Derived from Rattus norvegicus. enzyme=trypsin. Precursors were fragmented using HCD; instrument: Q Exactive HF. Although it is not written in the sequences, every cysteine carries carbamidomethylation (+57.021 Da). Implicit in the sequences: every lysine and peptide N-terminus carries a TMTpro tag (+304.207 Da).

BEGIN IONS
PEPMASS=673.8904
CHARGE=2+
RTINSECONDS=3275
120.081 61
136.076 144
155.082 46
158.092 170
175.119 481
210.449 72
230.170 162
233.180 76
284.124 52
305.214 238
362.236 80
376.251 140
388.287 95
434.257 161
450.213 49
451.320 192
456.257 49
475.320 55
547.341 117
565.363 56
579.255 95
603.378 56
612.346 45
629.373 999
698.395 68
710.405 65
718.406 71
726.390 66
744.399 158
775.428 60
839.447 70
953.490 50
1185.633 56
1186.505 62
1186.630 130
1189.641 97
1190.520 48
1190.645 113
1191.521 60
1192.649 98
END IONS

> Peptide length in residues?
The peptide has 10 residues.

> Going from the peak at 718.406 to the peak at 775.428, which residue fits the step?
It works out to 57.022, which fits glycine (G) (residue mass 57.021).

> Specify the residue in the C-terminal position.
Arginine (R).

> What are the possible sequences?
GLQN(+0.98)GVQGLR
Estimated confidence: almost certain

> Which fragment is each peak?
158.092 [y1-NH3+], 175.119 [y1+], 305.214 [intact tag], 362.236 [b1+], 456.257 [y4-NH3+], 475.320 [b2+], 603.378 [b3+], 612.346 [y6-NH3+], 629.373 [y6+], 718.406 [b4+], 744.399 [y7+], 775.428 [b5+]

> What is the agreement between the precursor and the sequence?
Theory gives m/z 673.8892; the error is then +1.8 ppm.